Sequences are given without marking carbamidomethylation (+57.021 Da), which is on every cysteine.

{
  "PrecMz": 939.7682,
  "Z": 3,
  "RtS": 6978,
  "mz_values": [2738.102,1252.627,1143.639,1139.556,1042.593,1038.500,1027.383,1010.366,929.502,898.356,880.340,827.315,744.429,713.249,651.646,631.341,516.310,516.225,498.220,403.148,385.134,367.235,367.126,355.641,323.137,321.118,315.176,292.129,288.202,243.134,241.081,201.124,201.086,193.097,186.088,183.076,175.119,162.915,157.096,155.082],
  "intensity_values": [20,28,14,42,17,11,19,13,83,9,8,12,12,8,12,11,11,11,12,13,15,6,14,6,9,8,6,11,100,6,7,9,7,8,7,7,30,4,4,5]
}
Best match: EMEDAHNAEVAGYQETIGQLDLDLR
Confidence: 0.90
Modified residues: none; Chemical formula: C118H185N33O45S; Calculated mass: 2816.2923 Da; Precursor error: -3.4 ppm; Matched intensity: 58%; Backbone bonds with an ion: 11 of 24; Neutral mass: 2816.283 Da; Order taken from the database: E1-H6, A8-E9, V10-E15, G18-Q19, L22-D23
Marked peaks: y1 175.119 | y2 288.202 | y4 516.310 | y5 631.341 | y6 744.429 | y8 929.502 | y9 1042.593 | y10 1143.639 | b6 713.249 | b7 827.315 | b9 1027.383 | b8-H2O 880.340 | b9-NH3 1010.366 | int. AE-H2O 183.076 | int. NA 186.088 | int. AE 201.086 | int. YQ 292.129

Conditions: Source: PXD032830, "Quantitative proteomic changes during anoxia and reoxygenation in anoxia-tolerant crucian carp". Recorded for this sample: organism: Carassius carassius. Proteolysis was carried out with trypsin. These spectra were measured on Q Exactive.